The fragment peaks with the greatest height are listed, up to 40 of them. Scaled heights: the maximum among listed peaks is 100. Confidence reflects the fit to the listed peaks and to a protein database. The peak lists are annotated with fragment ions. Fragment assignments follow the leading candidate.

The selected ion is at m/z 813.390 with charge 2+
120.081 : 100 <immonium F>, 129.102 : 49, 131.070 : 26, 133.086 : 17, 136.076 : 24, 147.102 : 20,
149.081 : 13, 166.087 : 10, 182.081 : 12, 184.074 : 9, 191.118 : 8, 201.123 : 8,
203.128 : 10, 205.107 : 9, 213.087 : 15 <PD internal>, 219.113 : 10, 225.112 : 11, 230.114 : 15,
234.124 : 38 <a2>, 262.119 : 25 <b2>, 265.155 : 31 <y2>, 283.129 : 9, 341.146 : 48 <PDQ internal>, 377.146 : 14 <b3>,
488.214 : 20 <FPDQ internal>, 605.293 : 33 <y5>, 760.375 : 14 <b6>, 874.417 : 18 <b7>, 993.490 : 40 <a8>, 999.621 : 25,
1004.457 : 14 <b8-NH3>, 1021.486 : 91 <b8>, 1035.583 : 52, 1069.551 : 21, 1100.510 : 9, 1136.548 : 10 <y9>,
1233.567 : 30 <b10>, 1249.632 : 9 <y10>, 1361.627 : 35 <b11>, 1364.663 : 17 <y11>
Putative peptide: NFDLNRNFPDQFV, probability 99%
Theoretical neutral mass: 1624.7634 Da
Share of listed intensity explained: 62%
Bond coverage: 8 of 12
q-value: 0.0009
Protein match: Carboxypeptidase D (CPD, O75976)
Residues: 630-642
Organism: Homo sapiens
Precursor neutral mass: 1624.765 Da
Order not shown by the fragments: N1-F2, N5-R6, P9-D10, F12-V13

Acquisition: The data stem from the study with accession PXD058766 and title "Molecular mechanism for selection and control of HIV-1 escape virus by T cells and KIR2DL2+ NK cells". Species in the dataset: Homo sapiens and Human immunodeficiency virus 1. Sample conditions: strain: CD4.221-C*12:02; material: B lymphoblastoid cells; treatment: HIV-1 NL4-3 PolV472A infection; genotype: virus Pol V472A mutant; time: 3 days post infection; extract: HLA class I peptides (W6/32 immunoprecipitation); fraction: even fraction pool. The spectra come from peptides that were not subjected to protease digestion. MS instrument: Q Exactive HF.